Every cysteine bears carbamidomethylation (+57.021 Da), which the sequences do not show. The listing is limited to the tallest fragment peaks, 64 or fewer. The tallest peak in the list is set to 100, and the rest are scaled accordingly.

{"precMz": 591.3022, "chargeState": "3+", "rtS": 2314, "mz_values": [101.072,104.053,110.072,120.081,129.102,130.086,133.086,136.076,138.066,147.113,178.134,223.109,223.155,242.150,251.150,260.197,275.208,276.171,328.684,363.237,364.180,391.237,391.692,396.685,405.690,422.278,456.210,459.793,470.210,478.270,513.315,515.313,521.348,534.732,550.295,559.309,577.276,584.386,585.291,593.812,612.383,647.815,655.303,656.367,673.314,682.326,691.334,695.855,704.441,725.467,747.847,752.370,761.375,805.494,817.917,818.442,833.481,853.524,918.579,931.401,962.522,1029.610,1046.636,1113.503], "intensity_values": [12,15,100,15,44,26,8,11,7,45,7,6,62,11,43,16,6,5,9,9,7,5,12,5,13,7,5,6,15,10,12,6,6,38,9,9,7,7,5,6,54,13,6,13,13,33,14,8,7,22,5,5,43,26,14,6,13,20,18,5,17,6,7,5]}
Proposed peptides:
1) HIMGFSHEEILSMLK	firm, 99%
Mods: none; Intensity explained: 66%; Organism: Homo sapiens; Neutral mass: 1770.885 Da; Residues whose order the peaks leave open: G4-F5
Identified fragments:
147.113,y1
260.197,y2
391.237,y3
478.270,y4
704.441,y6
833.481,y7
962.522,y8
550.295,y9++
593.812,y10++
695.855,y12++
761.375,y13++
817.917,y14++
251.150,b2
673.314,b6
405.690,b7++
470.210,b8++
534.732,b9++
647.815,b11++
691.334,b12++
129.102,y1-H2O
130.086,y1-NH3
752.370,y13-H2O++
364.180,b3-H2O
655.303,b6-H2O
396.685,b7-H2O++
682.326,b12-H2O++
747.847,b13-H2O++
223.155,a2
585.291,p-H2O+++
104.053,imm(M)
110.072,imm(H)
120.081,imm(F)

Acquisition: The sample is from Homo sapiens. Which fragmentation method? HCD.